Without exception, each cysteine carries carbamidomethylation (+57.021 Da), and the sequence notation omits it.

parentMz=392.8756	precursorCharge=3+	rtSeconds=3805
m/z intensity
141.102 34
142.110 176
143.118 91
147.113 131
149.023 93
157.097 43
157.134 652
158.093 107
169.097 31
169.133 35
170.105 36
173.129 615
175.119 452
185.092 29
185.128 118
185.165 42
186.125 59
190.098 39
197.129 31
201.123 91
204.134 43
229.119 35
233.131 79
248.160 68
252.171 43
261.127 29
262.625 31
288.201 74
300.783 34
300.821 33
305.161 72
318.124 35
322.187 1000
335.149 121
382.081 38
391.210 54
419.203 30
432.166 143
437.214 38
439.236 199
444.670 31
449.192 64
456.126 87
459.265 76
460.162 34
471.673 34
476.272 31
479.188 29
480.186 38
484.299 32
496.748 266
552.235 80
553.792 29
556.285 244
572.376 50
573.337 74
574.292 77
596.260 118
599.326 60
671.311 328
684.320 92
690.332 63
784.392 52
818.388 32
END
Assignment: ALDGLNRN(deam)FR - 99%
Modifications: deamidation on N8
Calculated mass: 1175.6047 Da
Error: +0.2 ppm
Intensity explained: 44%
Backbone bonds with an ion: 5 of 9
Protein: 3-alpha-hydroxysteroid dehydrogenase (Akr1c9, P23457)
Residues: 295-304
Measured neutral mass: 1175.605 Da
Order not shown by the fragments: A1-L2, G4-R7
Labelled peaks: 175.119 y1, 322.187 y2, 437.214 y3, 439.236 y7++, 496.748 y8++, 185.128 b2, 158.093 y1-NH3, 305.161 y2-NH3, 419.203 y3-H2O, 690.332 y5-NH3, 157.134 a2, 201.123 int. LD-CO, 229.119 int. LD

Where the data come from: The sample was taken from Rattus norvegicus. Sample details: strain: Sprague-Dawley; material: liver; treatment: none (standard diet alone); dose: 0 mg/kg body weight; medium: standard diet; time: 12 weeks. The proteins underwent trypsin digestion. Spectra from Q Exactive, fragmentation method HCD.